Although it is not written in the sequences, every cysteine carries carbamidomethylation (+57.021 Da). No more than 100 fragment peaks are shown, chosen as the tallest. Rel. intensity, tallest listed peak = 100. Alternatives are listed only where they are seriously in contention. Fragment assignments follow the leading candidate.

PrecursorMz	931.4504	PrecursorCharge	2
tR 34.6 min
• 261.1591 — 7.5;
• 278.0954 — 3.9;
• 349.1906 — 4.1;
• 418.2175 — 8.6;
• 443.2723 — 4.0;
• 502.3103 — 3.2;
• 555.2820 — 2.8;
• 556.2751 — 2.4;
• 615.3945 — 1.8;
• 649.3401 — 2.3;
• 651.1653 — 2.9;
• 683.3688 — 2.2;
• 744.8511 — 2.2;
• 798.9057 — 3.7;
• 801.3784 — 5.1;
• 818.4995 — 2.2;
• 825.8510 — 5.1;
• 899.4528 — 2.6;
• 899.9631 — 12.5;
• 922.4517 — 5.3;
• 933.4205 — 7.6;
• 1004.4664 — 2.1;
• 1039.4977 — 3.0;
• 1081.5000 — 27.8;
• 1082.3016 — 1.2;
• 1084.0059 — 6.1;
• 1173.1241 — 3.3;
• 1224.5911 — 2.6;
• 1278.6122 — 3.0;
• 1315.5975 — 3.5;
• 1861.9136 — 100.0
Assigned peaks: 418.2175 is y3 +GWR, 555.2820 is y4 +H, 1039.4977 is y8, 801.3784 is y13^2, 261.1591 is b2 +FL, 443.2723 is b4-H2O, 899.4528 is parent-CH4SO^2, 922.4517 is parent-H2O^2
Proposed sequence: FLISSM(ox)QENQLHGWR
Conf.: 0.90
Also possible: n/a
Intensity explained: 16%
Bond coverage: 4 of 14
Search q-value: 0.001
From protein: Vegetatible incompatibility protein HET-E-1 (CCNA_00326, A0A0H3C517)
Protein positions: 187-201
Species: Caulobacter vibrioides

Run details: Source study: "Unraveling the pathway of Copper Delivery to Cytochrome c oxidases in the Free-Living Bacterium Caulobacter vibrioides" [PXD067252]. In terms of species, the sample is from Caulobacter vibrioides NA1000. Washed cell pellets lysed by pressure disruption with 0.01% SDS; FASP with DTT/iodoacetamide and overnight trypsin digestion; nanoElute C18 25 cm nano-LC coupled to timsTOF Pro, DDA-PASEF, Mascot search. Experimental condition: strain: NA1000; material: whole cells. The sample was digested using trypsin. The spectra were recorded on timsTOF Pro.